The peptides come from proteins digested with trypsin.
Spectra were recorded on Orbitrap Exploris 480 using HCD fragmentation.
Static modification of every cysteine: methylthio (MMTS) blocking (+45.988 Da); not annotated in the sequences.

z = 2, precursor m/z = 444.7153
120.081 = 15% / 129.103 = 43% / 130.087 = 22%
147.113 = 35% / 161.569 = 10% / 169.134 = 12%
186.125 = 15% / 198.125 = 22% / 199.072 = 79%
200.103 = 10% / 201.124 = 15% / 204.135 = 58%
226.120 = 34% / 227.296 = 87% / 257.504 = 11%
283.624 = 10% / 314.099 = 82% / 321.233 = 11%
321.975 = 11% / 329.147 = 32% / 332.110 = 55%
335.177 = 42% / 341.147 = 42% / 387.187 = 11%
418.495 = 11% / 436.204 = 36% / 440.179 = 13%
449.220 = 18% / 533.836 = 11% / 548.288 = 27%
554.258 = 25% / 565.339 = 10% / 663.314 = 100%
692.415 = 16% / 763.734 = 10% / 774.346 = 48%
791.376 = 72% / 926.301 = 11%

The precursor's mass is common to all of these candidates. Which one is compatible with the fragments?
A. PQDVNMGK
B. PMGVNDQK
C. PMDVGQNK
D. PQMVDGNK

Select A (PQDVNMGK).

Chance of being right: 99%
Fragment assignments:
y1 +K: 147.113
y2 +G: 204.135
y3 +M: 335.177
y4 +N: 449.220
y5 +V: 548.288
y6 +D: 663.314
y7 +Q: 791.376
b2 +PQ: 226.120
b3 +D: 341.147
b5 +VN: 554.258
y1-H2O: 129.103
y1-NH3: 130.087
y2-H2O: 186.125
y7-NH3: 774.346
y7-H2O++: 387.187
a2: 198.125
prec-NH3++: 436.204
DVN internal: 329.147